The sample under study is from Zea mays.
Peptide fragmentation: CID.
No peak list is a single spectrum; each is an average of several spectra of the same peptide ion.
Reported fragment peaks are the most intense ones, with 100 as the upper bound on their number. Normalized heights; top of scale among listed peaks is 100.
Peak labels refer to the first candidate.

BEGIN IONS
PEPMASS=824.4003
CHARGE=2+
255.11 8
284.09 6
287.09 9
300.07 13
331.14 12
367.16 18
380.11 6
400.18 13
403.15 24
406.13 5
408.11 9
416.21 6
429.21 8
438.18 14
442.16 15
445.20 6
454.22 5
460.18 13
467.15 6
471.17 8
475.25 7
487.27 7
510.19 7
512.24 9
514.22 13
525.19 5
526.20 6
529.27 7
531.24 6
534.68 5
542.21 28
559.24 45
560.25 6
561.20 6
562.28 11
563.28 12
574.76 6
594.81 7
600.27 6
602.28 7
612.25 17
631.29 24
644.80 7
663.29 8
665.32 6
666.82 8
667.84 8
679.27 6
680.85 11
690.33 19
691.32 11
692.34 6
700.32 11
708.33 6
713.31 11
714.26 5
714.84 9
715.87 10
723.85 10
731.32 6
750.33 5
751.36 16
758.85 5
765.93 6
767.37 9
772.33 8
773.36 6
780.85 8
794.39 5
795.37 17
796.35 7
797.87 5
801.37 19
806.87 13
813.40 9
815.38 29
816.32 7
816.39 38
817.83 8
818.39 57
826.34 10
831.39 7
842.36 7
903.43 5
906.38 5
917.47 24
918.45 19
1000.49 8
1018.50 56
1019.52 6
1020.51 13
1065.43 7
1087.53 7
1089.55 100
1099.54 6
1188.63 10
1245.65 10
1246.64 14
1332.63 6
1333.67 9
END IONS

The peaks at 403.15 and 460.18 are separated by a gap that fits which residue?
The difference is 57.03, which corresponds to glycine (G), residue mass 57.02.

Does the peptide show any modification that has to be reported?
Modifications to report: none.

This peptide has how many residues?
17 amino acid residues.

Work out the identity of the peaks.
y5: 475.25
y6: 562.28
y7: 690.33
y8: 818.39
y9: 917.47
y10: 1018.50
y11: 1089.55
y12: 1188.63
y12(2+): 594.81
y13: 1245.65
y14: 1332.63
y14(2+): 666.82
y15(2+): 723.85
y16(2+): 767.37
b4: 403.15
b5: 460.18
b6: 559.24
b8: 731.32
y8-NH3: 801.37
y10-H2O: 1000.49
y15-H2O(2+): 714.84
y16-NH3(2+): 758.85
b5-H2O: 442.16
b6-NH3: 542.21
b7-H2O: 612.25
b8-H2O: 713.31
b9-NH3: 813.40
a6: 531.24
p-H2O(2+): 815.38
b6 13C: 560.25
y10 13C: 1019.52
y13 13C: 1246.64

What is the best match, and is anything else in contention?
NSNSGVATVQQSSSGPK - 99%

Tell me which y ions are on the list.
y5, y6, y7, y8, y9, y10, y11, y12, y13, y14, y15 and y16.

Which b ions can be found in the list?
b4, b5, b6 and b8.

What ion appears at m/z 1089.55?
The peak at m/z 1089.55 belongs to y11, i.e. the last 11 residues (ATVQQSSSGPK), charge 1+.

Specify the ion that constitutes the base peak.
That's y11 at m/z 1089.55, in other words the last 11 residues (ATVQQSSSGPK), charge 1+.